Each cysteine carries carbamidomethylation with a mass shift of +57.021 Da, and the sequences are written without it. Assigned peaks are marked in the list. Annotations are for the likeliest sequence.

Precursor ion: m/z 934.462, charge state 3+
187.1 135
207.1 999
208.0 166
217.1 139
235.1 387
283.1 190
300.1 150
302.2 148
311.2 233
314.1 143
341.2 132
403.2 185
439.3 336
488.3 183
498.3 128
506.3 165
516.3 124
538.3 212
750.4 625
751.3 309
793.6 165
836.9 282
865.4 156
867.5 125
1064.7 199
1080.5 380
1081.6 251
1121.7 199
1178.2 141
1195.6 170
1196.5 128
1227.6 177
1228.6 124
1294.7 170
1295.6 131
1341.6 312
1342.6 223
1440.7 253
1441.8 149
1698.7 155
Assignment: no peptide assigned
Precursor neutral mass: 2800.364 Da

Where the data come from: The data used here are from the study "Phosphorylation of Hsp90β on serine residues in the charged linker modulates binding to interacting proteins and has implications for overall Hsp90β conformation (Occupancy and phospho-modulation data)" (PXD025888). Sample origin: Homo sapiens. Instrument = Orbitrap Fusion. MS2 resolution: low (0.5 m/z tolerance).